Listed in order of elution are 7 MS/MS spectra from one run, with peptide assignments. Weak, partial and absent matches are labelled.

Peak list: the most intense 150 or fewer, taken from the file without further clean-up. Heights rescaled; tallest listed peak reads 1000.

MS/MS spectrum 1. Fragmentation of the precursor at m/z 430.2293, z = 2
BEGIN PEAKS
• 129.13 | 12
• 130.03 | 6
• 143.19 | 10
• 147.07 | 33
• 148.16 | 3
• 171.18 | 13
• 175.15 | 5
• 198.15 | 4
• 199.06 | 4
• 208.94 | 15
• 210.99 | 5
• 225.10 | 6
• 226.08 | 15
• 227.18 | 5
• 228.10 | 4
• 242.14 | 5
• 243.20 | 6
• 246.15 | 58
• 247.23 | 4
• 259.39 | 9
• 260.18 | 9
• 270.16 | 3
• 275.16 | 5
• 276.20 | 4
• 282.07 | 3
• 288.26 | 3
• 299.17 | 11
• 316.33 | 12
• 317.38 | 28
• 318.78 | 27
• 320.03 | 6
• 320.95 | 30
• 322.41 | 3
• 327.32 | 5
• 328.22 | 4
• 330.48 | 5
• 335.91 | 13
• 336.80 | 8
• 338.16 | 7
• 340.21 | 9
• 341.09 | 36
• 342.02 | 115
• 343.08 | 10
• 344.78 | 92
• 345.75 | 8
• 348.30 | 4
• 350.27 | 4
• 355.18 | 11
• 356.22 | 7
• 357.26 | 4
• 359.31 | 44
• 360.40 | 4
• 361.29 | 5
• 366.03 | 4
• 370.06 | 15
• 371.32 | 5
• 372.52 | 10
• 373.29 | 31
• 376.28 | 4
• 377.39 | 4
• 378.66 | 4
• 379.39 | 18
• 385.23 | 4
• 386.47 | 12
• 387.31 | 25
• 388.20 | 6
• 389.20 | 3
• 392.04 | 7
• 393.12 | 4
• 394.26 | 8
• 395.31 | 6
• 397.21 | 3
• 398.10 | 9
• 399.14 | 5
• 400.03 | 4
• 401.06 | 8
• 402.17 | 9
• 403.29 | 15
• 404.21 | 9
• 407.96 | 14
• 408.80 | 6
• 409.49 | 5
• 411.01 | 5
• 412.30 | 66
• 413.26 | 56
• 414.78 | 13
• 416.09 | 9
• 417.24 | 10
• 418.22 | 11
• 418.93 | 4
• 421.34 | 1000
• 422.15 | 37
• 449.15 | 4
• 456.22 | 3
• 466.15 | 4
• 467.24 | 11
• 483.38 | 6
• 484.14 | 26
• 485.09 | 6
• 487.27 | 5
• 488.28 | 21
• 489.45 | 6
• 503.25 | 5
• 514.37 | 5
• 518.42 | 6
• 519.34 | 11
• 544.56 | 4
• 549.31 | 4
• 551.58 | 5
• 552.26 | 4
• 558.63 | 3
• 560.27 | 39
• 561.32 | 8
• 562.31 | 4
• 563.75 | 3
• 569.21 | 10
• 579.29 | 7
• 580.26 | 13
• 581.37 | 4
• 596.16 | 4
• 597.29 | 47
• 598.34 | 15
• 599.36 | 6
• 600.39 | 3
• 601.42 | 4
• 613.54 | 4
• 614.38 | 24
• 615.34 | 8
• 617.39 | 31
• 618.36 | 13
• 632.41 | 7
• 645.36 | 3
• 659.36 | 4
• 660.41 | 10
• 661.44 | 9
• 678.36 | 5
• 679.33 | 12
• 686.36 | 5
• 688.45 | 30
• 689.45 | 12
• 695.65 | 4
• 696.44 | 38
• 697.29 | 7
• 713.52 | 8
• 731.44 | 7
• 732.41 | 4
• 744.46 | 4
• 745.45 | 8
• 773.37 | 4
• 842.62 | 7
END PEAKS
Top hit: QNEEIVK
Assignment confidence: high
Formula: C36H62N10O14 | Error: -0.8 ppm | Order not shown by the fragments: Q1-N2
Labelled peaks: 147.07 = y1, 246.15 = y2, 359.31 = y3, 360.40 = y3 isotope, 421.34 = precursor-H2O(2+), 484.14 = b4-NH3, 485.09 = b4-NH3 isotope, 488.28 = y4, 489.45 = y4 isotope, 597.29 = b5-NH3, 598.34 = b5-NH3 isotope, 614.38 = b5, 615.34 = b5 isotope, 617.39 = y5, 618.36 = y5 isotope, 696.44 = b6-NH3, 697.29 = b6-NH3 isotope

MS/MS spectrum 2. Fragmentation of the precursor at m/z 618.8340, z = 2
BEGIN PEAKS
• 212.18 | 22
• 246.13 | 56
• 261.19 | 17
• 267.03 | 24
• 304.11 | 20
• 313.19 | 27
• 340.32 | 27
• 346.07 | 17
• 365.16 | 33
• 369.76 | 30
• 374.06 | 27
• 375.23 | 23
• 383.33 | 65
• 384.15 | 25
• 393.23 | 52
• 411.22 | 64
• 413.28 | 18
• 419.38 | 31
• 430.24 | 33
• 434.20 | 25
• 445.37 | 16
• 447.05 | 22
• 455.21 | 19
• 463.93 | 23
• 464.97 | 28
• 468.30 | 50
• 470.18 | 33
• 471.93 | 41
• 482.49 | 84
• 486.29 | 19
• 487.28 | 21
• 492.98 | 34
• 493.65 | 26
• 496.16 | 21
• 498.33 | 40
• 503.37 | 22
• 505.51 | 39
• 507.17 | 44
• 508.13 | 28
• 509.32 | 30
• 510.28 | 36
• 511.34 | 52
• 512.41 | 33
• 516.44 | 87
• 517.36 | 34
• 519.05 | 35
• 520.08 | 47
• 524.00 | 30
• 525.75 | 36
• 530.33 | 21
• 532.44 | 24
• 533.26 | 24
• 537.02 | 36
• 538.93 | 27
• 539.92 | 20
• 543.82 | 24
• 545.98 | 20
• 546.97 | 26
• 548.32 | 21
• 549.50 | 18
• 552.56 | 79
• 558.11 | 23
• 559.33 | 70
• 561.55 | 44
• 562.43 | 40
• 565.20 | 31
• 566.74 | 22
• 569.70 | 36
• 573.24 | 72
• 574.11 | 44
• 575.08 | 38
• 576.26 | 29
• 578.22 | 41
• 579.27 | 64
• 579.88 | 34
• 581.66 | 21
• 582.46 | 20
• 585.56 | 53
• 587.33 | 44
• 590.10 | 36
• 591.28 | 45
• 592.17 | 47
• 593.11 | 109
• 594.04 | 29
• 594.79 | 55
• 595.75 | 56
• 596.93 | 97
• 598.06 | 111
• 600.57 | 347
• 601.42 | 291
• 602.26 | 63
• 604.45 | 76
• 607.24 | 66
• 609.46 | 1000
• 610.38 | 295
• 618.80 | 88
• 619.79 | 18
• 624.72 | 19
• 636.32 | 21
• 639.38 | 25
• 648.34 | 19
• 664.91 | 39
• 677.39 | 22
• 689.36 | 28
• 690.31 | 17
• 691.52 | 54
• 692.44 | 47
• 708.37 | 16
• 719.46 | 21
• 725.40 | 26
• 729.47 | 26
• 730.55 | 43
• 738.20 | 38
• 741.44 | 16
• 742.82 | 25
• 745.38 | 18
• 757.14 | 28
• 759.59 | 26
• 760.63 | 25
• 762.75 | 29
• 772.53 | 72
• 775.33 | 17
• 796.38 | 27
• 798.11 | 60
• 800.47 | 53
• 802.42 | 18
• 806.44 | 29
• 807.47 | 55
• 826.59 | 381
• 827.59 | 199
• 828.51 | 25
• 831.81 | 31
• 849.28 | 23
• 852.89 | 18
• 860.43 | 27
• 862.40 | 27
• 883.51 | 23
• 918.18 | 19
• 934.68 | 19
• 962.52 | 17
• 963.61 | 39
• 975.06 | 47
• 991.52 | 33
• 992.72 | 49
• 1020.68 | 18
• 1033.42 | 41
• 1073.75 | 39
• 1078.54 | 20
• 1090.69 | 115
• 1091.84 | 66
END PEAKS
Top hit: GSEHPLGEAIVK
Assignment confidence: high
Formula: C54H89N15O18 | Error: +2.0 ppm | Order not shown by the fragments: G1-E3, L6-G7, A9-I10
Labelled peaks: 393.23 = b4-H2O, 411.22 = b4, 482.49 = y9(2+), 559.33 = y5, 609.46 = precursor-H2O(2+), 729.47 = y7, 807.47 = b8, 826.59 = y8, 827.59 = y8 isotope, 860.43 = b9-H2O, 991.52 = b10, 1090.69 = b11, 1091.84 = b11 isotope

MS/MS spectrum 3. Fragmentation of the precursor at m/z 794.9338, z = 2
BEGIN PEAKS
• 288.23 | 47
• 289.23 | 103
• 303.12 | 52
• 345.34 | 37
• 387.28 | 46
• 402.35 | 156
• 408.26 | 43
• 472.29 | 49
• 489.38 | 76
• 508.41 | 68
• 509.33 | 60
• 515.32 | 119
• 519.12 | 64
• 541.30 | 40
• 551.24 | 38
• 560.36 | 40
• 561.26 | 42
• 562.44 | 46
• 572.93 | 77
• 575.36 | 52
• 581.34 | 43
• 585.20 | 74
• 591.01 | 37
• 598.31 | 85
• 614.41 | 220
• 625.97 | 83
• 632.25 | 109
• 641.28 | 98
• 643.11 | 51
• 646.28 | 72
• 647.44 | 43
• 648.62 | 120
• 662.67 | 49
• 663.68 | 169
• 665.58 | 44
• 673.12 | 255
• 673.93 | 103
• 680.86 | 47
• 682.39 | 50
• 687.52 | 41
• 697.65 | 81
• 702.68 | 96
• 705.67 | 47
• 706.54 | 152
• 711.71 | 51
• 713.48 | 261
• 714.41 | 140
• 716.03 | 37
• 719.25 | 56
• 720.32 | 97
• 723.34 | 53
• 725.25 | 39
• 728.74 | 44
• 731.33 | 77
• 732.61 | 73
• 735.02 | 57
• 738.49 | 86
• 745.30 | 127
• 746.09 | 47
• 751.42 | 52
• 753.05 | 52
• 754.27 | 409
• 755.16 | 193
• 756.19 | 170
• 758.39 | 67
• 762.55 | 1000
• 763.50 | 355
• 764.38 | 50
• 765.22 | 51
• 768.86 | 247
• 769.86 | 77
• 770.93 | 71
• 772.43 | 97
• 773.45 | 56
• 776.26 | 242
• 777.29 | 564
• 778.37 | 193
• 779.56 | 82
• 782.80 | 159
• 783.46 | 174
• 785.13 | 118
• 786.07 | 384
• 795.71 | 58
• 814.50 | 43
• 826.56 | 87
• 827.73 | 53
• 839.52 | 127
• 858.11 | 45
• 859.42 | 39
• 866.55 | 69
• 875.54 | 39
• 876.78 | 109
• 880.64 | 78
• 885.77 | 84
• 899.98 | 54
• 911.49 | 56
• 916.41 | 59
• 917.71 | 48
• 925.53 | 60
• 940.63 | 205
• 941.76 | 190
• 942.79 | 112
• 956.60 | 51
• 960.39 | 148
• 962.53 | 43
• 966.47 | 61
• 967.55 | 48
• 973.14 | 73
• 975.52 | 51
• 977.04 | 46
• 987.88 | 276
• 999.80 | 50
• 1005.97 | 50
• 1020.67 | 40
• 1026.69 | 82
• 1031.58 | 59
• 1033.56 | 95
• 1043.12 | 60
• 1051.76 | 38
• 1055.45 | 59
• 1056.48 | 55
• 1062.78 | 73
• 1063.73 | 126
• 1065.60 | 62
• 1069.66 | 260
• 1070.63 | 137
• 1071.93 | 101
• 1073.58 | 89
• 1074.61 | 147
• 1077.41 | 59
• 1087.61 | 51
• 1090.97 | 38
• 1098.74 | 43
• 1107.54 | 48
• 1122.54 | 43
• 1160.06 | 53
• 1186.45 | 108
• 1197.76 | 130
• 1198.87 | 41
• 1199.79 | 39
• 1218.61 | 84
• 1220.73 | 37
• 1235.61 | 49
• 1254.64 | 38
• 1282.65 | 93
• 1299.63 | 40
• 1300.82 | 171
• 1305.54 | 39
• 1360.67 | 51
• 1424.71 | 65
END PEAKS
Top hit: not identified

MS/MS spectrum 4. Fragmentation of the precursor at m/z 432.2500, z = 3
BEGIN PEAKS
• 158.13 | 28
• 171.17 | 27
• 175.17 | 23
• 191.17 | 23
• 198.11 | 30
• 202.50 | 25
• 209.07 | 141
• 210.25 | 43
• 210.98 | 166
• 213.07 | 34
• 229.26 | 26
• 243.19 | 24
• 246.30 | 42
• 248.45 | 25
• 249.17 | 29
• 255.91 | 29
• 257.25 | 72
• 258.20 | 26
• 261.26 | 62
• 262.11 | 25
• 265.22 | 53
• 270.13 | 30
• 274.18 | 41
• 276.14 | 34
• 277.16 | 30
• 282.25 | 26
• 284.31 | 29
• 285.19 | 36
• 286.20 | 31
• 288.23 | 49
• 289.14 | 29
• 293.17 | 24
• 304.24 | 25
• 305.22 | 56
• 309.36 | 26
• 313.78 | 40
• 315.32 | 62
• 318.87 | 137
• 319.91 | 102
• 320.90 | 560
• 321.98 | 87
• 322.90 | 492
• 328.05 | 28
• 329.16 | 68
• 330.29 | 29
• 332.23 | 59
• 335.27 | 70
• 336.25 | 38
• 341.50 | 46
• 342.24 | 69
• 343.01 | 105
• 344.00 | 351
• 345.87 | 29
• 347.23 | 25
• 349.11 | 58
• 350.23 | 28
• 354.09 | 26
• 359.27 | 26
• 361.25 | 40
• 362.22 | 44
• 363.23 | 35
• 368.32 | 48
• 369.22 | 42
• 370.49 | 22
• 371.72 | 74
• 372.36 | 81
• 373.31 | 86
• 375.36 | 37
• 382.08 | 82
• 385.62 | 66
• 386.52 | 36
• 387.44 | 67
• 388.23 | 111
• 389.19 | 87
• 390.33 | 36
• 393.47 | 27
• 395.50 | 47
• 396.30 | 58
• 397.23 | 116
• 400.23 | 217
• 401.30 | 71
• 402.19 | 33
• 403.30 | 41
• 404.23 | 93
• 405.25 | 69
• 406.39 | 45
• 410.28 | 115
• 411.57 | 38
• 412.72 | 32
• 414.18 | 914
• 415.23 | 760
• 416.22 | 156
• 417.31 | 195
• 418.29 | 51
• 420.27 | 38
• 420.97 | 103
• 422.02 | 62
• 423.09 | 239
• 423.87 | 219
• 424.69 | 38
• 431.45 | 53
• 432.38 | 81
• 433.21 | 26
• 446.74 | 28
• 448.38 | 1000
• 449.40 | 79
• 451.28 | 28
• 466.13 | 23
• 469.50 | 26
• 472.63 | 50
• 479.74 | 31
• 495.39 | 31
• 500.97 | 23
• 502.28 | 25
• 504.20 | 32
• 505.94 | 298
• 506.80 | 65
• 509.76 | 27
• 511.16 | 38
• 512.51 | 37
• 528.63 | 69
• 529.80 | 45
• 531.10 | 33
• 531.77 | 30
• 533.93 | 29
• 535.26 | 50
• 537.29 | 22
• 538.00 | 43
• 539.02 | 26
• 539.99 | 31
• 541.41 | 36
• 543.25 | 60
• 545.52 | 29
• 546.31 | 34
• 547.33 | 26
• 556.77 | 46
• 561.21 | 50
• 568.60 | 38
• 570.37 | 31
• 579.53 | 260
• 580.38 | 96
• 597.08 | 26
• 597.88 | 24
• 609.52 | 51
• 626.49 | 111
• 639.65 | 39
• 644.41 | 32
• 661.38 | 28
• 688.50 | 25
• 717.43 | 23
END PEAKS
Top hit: HFDLRPGAIIR
Assignment confidence: high
Formula: C59H95N19O14 | Error: -1.9 ppm | From protein: S-adenosylmethionine synthase (metK, Q18CL7) | Species: Clostridioides difficile | Order not shown by the fragments: L4-R5, P6-I9, I10-R11
Labelled peaks: 288.23 = y2, 382.08 = b3-H2O, 400.23 = b3, 448.38 = y8(2+), 505.94 = y9(2+), 579.53 = y10(2+), 626.49 = y6

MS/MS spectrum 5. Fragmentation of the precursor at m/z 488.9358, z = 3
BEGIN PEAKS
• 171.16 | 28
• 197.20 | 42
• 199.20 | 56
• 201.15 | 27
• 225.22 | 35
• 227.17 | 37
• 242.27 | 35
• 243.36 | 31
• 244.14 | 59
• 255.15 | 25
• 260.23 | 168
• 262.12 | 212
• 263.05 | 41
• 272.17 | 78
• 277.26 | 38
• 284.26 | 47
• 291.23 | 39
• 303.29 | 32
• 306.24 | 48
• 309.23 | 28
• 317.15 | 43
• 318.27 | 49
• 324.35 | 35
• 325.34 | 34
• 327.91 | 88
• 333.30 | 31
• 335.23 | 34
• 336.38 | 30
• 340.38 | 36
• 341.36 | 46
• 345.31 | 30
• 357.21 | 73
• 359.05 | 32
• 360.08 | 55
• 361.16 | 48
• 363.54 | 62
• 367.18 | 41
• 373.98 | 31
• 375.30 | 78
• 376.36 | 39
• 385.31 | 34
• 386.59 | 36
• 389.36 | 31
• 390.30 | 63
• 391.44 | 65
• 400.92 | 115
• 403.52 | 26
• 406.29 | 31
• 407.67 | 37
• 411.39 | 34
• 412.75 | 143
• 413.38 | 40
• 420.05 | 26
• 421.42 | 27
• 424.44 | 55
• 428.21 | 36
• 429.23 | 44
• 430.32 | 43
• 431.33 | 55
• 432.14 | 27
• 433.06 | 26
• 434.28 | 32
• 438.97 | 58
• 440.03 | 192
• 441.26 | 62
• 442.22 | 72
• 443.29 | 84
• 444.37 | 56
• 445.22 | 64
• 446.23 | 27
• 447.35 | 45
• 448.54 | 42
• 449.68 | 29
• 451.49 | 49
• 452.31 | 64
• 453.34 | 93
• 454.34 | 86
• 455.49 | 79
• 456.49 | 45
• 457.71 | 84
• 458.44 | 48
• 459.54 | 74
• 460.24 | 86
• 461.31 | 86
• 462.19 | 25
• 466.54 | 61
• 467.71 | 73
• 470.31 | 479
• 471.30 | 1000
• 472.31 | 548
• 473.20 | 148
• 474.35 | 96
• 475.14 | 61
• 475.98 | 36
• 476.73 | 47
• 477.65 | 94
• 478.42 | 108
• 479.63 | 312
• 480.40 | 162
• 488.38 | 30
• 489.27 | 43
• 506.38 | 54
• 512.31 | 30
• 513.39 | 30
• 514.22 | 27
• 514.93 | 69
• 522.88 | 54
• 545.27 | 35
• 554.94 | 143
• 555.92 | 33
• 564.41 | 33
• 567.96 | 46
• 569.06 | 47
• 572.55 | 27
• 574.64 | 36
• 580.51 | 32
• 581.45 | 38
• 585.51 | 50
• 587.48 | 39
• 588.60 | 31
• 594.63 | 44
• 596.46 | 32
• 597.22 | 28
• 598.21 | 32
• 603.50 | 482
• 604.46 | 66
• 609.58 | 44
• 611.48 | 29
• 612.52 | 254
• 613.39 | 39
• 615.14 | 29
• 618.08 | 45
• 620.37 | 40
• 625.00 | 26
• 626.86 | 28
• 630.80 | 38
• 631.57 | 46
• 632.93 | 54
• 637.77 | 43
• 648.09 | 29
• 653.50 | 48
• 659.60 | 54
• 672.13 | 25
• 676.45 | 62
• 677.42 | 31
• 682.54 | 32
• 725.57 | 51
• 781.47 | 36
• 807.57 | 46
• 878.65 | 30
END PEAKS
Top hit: LKDLKDYVDDLK
Assignment confidence: high
Formula: C66H109N15O22 | Error: -1.1 ppm | From protein: Precursor of the S-layer proteins (slpA, Q183M8) | Species: Clostridioides difficile | Order not shown by the fragments: L1-K2, K5-D10, L11-K12
Labelled peaks: 260.23 = y2, 453.34 = b4-NH3, 470.31 = b4, 479.63 = b8-H2O(2+) or b8-NH3(2+), 554.94 = y9(2+), 603.50 = b10(2+), 612.52 = y10(2+)

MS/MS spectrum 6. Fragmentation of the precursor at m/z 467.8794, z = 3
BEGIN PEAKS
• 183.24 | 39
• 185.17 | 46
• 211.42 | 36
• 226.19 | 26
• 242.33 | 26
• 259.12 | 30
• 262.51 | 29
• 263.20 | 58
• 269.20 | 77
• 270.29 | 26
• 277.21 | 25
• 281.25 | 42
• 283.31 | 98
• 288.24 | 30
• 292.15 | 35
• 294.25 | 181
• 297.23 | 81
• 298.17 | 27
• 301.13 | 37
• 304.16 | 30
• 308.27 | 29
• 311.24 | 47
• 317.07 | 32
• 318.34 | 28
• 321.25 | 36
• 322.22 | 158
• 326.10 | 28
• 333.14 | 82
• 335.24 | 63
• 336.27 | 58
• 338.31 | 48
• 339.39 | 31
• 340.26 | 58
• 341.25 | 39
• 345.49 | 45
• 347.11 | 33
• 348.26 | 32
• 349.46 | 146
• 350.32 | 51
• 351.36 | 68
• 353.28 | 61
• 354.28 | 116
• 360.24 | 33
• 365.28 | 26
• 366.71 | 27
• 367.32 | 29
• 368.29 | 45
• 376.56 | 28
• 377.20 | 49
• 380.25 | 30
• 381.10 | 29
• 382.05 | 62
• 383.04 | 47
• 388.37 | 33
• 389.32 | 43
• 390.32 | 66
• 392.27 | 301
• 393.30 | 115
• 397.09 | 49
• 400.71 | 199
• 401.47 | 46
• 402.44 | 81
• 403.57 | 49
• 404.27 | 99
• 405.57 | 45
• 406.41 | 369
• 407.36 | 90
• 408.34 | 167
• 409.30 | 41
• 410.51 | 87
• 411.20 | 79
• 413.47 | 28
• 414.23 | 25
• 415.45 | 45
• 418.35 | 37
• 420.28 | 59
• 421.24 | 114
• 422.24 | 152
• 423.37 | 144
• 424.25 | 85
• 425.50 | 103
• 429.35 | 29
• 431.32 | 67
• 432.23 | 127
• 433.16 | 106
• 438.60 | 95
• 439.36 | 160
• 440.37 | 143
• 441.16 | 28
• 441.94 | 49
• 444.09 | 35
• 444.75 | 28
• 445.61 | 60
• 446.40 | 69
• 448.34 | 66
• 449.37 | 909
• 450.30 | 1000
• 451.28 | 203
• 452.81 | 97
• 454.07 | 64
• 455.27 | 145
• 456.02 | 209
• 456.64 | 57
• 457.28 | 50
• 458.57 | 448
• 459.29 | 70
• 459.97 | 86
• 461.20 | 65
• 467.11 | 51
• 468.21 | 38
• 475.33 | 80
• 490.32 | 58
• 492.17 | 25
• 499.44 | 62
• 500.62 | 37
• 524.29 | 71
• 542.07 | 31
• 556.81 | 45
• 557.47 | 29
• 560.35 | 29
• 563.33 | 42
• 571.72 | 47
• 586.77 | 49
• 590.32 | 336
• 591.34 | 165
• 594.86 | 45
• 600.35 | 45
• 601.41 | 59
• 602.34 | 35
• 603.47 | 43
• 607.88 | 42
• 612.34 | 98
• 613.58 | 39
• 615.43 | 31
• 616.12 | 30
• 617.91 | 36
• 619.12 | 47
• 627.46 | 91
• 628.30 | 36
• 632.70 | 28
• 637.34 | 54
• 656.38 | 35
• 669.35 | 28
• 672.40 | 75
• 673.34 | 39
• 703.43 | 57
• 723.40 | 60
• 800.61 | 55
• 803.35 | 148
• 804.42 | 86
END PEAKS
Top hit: no peptide assigned

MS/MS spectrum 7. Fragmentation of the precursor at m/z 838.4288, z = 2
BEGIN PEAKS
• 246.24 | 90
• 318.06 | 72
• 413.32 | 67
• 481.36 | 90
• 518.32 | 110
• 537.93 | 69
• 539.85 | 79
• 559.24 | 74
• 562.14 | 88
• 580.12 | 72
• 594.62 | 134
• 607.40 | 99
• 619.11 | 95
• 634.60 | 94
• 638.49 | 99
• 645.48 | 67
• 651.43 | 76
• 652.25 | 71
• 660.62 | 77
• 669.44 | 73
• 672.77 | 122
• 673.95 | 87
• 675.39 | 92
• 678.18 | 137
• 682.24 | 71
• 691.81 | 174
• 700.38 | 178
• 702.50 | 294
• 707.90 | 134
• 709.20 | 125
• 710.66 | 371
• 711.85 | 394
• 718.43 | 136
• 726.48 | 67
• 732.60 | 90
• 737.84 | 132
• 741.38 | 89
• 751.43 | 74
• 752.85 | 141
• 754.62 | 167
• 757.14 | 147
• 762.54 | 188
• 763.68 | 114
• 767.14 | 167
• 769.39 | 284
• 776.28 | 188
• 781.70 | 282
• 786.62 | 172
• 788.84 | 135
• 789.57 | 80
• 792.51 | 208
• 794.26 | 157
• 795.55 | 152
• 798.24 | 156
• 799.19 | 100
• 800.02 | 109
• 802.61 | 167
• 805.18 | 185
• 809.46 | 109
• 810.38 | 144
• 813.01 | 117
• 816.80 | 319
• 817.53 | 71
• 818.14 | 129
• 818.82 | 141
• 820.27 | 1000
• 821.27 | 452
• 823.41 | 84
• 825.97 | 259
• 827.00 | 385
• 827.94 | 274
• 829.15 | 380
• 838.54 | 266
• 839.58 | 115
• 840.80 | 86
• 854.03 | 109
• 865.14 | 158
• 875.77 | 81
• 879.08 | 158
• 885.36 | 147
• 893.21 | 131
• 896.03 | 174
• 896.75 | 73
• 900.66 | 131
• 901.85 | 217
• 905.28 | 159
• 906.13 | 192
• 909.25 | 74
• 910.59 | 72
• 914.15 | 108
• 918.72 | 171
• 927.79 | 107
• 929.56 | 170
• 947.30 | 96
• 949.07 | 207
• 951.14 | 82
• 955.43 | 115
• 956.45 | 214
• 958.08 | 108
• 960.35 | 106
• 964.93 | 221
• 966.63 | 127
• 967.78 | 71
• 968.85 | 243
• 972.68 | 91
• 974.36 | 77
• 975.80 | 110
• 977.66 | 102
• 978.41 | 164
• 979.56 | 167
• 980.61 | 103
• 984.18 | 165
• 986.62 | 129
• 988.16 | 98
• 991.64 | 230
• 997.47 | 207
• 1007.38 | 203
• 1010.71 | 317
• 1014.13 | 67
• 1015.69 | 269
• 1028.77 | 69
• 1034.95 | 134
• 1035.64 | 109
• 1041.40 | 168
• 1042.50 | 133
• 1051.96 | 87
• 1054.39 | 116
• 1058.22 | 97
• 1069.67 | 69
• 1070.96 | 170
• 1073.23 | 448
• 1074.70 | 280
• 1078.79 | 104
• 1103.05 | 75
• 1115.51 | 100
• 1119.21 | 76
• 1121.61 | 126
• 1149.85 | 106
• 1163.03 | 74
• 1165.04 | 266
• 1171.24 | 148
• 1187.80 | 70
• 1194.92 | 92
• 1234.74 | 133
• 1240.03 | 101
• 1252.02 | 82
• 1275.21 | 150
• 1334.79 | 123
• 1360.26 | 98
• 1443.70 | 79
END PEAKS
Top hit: unassigned

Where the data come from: The origin of the sample is Clostridioides difficile 050-P50-2011. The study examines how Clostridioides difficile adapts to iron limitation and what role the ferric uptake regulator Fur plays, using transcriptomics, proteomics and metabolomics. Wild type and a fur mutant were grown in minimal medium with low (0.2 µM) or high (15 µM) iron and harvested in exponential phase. Cells lysed by sonication in urea/thiourea/CHAPS buffer, acetone precipitation, SDS-PAGE with lanes cut into 10 slices, in-gel trypsin digestion; nanoLC (self-packed C18, 80 min acetic acid/acetonitrile gradient) on an Orbitrap Elite. Digestion protease: trypsin. How were the spectra acquired? On LTQ Orbitrap Elite, using CID. Fragment m/z values are accurate only to about 0.5.